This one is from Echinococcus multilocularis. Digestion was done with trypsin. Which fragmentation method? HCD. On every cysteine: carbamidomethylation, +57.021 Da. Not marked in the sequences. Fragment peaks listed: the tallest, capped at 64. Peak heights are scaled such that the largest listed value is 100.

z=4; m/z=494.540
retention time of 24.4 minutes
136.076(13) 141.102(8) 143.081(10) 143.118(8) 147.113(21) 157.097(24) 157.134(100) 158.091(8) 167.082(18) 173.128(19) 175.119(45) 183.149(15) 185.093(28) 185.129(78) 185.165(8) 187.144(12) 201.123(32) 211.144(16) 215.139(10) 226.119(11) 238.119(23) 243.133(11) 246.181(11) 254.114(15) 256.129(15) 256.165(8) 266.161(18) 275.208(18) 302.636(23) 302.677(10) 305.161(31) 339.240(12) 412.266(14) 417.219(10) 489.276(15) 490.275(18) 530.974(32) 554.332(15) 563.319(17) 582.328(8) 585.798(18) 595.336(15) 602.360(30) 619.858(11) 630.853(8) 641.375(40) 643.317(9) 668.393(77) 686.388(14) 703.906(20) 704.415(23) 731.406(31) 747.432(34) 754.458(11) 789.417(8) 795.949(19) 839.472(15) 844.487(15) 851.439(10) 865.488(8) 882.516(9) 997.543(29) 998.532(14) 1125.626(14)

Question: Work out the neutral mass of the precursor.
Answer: The expression (m/z − 1.00728) × 4 evaluates to 1974.131 Da.

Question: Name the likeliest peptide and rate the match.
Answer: IALSPSAPLKDQLSAAHKK (prob. 99%)

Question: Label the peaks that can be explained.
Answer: 147.113 [y1], 275.208 [y2], 412.266 [y3], 554.332 [y5], 641.375 [y6], 754.458 [y7], 882.516 [y8], 997.543 [y9], 1125.626 [y10], 563.319 [y10(2+)], 619.858 [y11(2+)], 668.393 [y12(2+)], 703.906 [y13(2+)], 747.432 [y14(2+)], 795.949 [y15(2+)], 530.974 [y15(3+)], 839.472 [y16(2+)], 185.129 [b2], 865.488 [y8-NH3], 157.134 [a2], 490.275 [prec-NH3(4+)], 143.081 [int. AA], 157.097 [int. SP-CO], 167.082 [int. SP-H2O], 173.128 [int. LS-CO], 183.149 [int. PL-CO], 185.093 [int. SP], 201.123 [int. LS], 211.144 [int. PL], 238.119 [int. PSA-H2O], 256.129 [int. PSA], 266.161 [int. HK], 339.240 [int. PLK], 582.328 [int. PLKDQ]

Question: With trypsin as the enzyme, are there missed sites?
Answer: 2 missed: after K10 and K18.

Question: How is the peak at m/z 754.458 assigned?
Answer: The peak at m/z 754.458 comes from y7, that is, the last 7 residues (LSAAHKK), charge 1+.

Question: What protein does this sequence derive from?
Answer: Beta-ureidopropionase (EmuJ_000482700, A0A068XZC7), residues 76 to 94.

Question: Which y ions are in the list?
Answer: y1, y2, y3, y5, y6, y7, y8, y9, y10, y11, y12, y13, y14, y15 and y16.